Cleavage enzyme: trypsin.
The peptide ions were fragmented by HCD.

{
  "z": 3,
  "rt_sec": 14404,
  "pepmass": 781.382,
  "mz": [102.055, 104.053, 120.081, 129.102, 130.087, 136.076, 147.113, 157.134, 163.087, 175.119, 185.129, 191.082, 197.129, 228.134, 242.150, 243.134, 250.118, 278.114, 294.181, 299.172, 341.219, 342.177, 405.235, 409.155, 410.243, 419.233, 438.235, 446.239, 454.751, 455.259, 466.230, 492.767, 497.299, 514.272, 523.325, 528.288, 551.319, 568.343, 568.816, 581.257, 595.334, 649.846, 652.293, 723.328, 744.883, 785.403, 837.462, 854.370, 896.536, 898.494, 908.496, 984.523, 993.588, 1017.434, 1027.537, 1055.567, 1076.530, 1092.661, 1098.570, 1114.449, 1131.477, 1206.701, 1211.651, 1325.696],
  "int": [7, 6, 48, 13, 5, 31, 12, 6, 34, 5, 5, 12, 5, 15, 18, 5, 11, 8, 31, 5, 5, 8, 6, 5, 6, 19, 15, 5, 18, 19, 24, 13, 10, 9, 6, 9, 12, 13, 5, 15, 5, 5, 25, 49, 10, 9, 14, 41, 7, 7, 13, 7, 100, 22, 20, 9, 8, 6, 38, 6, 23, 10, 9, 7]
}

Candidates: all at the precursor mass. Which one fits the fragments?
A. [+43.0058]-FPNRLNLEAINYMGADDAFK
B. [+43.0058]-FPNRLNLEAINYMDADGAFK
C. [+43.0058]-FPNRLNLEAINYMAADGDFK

Answer: C ([+43.0058]-FPNRLNLEAINYMAADGDFK). Matched b and y ion counts: 16 for A, 16 for B and 19 for C.

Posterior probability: 99%
Fragment matches: 102.06 -> imm. E, 104.05 -> imm. M, 120.08 -> imm. F, 129.10 -> y1-H2O+, 130.09 -> y1-NH3+, 136.08 -> imm. Y, 147.11 -> y1+, 157.13 -> int. AI-CO, 163.09 -> a1+, 185.13 -> int. AI, 191.08 -> b1+, 228.13 -> int. LN, 243.13 -> int. LE, 250.12 -> int. NY-CO, 278.11 -> int. NY, 294.18 -> y2+, 299.17 -> int. AIN, 341.22 -> int. LNL, 409.16 -> int. NYM, 466.23 -> y4+, 514.27 -> b8++, 581.26 -> y5+, 595.33 -> int. PNRLN, 652.29 -> y6+, 723.33 -> y7+, 744.88 -> b12++, 785.40 -> b6+, 854.37 -> y8+, 898.49 -> b7+, 1017.43 -> y9+, 1027.54 -> b8+, 1076.53 -> y19++, 1098.57 -> b9+, 1114.45 -> y10-NH3+, 1131.48 -> y10+, 1211.65 -> b10+, 1325.70 -> b11+